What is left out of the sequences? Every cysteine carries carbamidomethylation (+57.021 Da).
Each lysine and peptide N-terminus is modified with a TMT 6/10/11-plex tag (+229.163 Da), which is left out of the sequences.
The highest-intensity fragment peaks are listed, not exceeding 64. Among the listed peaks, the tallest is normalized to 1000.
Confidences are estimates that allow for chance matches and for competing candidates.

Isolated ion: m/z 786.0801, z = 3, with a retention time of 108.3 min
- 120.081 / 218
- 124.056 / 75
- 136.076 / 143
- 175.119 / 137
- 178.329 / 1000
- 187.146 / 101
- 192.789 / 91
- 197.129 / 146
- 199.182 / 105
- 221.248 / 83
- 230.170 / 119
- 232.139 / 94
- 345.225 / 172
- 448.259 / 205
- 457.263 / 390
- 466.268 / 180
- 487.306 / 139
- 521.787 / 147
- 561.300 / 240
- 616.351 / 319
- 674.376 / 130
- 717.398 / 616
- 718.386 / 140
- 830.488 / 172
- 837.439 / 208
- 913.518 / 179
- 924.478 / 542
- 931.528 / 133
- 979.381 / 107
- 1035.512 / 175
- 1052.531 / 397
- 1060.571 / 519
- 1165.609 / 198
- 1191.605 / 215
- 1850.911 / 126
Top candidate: ASVETLTEMLQSYISEIGR [confident, 99%]
Molecular formula: C99[13C]4H171N24[15N]O35S
Calculated mass: 2355.2195 Da
Explained intensity: 61%
Backbone bonds with an ion: 15 of 18
Protein's organism: Homo sapiens
Neutral mass: 2355.218 Da
Residues the ladder does not order: A1-V3, S15-E16
Annotation:
* 136.076 = imm. Y
* 175.119 = y_1
* 230.170 = whole tag
* 232.139 = y_2
* 345.225 = y_3
* 487.306 = b_3
* 561.300 = y_5
* 616.351 = b_4
* 674.376 = y_6
* 717.398 = b_5
* 830.488 = b_6
* 837.439 = y_7
* 913.518 = b_7-H2O
* 924.478 = y_8
* 931.528 = b_7
* 1035.512 = y_9-NH3
* 1052.531 = y_9
* 1060.571 = b_8
* 1165.609 = y_10
* 1191.605 = b_9

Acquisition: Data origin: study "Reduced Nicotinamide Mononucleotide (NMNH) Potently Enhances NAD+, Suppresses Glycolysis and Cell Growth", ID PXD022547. Origin (species): Homo sapiens. Experimental condition: material: cultured cells. The proteins were cleaved with trypsin. Note that the data were acquired on Orbitrap Fusion Lumos with HCD fragmentation.